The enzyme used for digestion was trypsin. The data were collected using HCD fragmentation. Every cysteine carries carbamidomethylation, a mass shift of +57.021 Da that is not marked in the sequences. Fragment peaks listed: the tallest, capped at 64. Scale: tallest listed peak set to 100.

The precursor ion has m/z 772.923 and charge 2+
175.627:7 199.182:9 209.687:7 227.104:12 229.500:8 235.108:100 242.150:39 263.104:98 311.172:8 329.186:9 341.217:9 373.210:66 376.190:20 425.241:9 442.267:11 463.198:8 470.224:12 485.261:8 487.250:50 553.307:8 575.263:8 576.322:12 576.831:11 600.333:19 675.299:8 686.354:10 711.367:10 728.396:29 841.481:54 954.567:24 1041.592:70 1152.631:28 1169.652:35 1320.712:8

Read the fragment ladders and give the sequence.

The precursor at m/z 772.923, charge 2+, has a neutral mass of 1543.831 Da.

y series, C-terminal residue first, counted from water plus a proton (19.018):
y(n) 373.210: +354.192 = residues left unassigned
y(n) 487.250: +114.040 = N
y(n) 600.333: +113.083 = L/I
y(n) 728.396: +128.063 = Q
y(n) 841.481: +113.085 = L/I
y(n) 954.567: +113.086 = L/I
y(n) 1041.592: +87.025 = S
y(n) 1169.652: +128.060 = Q
From the end of the y ladder to the whole peptide (MH+): 375.19 = residues left unassigned

Take a proton (1.007) as the start and read the b series from the N-terminus:
b2 263.104: +262.097 = a gap that fits D + F, or M + M (order open)
b3 376.190: +113.086 = L/I

Partial sequence: [262.097]LQSLLQLN[354.192]. L stands for leucine or isoleucine, which have the same mass.

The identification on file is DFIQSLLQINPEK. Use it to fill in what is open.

262.097 = DF (calculated 262.095)
354.192 = PEK (calculated 354.190)
The peptide's calculated mass is 1543.825 Da.

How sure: very high
Identified fragments:
* 235.108 = a2
* 263.104 = b2
* 1041.592 = y9
* 373.210 = y3
* 841.481 = y7
* 487.250 = y4
* 242.150 = internal IQ
* 1169.652 = y10
* 728.396 = y6
* 1152.631 = y10-17
* 954.567 = y8
* 376.190 = b3
* 600.333 = y5
* 470.224 = y4-17
* 227.104 = internal PE
* 576.322 = y10-18(2+)
* 442.267 = internal IQSL
* 711.367 = y6-17
* 686.354 = b6-18
* 329.186 = internal IQS
* 311.172 = internal IQS-18